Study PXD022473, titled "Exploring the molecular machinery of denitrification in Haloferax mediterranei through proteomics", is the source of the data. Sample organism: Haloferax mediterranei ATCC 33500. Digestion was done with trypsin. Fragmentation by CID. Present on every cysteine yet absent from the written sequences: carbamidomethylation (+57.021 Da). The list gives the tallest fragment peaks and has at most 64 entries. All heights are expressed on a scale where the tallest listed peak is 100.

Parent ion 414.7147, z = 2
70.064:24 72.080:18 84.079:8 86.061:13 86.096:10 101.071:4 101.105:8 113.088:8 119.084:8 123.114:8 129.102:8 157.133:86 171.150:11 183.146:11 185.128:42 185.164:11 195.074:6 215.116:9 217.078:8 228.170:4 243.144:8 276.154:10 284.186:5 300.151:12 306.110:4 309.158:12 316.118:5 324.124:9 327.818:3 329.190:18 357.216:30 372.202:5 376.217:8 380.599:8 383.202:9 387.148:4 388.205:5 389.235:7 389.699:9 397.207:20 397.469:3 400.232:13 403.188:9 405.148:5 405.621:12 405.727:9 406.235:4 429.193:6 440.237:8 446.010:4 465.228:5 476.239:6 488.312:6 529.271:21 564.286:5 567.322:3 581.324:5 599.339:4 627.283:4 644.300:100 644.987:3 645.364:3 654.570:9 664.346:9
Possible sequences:
  ALDEAPGR (confidence 0.95)
Modifications: none | Chemical formula: C34H57N11O13 | Monoisotopic mass: 827.4137 Da | Precursor mass error: +1.3 ppm | Share of listed intensity explained: 47% | Cleavages seen: 4 of 7 | Order not fixed by the main ion series: A1-L2, P6-R8
Fragment annotation:
70.06 → imm P
86.10 → imm L/I
157.13 → a2
185.13 → b2
215.12 → y2-NH3
300.15 → b3
329.19 → y3
383.20 → y4-NH3
400.23 → y4
429.19 → b4
529.27 → y5
627.28 → y6-NH3
644.30 → y6